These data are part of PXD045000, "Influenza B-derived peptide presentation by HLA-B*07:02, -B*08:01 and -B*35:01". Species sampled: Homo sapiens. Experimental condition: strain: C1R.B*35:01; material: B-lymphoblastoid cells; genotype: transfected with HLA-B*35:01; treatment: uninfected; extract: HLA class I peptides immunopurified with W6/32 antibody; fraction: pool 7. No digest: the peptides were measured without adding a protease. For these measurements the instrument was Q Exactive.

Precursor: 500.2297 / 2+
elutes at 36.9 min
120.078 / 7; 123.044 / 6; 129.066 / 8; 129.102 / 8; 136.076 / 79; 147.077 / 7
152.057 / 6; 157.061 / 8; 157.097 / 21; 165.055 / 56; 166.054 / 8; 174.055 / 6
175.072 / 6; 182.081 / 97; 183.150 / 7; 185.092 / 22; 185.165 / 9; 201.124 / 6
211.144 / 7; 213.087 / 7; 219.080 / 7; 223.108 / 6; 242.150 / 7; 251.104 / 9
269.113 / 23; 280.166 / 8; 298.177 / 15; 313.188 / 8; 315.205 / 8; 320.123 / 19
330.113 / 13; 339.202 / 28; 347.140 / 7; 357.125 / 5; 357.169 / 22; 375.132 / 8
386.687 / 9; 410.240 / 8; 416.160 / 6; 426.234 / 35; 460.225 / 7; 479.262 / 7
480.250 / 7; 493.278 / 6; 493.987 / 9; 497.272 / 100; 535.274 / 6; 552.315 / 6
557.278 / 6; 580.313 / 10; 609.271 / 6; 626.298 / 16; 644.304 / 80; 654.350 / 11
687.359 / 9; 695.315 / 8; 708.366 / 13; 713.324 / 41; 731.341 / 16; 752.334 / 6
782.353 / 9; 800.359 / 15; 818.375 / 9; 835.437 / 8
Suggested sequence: SPLQAM[+15.9949]SSY
Confidence: 98%
Modified residues: oxidation on M6
Monoisotopic mass: 998.4379 Da
Precursor mass error: +6.9 ppm
Share of listed intensity explained: 68%
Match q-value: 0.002
Precursor neutral mass: 998.445 Da
Labelled peaks: 497.272 b5; 182.081 y1; 644.304 b6; 136.076 imm Y; 713.324 b7-H2O; 426.234 b4; 339.202 internal-PLQ; 269.113 y2; 185.092 b2; 157.097 a2; 626.298 b6-H2O; 731.341 b7; 800.359 b8-H2O; 298.177 b3; 251.104 y2-H2O; 818.375 b8; 157.061 internal-SS-H2O; 410.240 internal-PLQA; 280.166 b3-H2O; 313.188 internal-LQA; 219.080 internal-AM[+15.9949]; 479.262 b5-H2O; 460.225 internal-LQAM[+15.9949]; 183.150 internal-PL-CO; 242.150 internal-LQ; 347.140 internal-QAM[+15.9949]; 211.144 internal-PL; 480.250 b5-NH3; 147.077 internal-SS-CO; 175.072 internal-SS; 557.278 internal-PLQAM[+15.9949]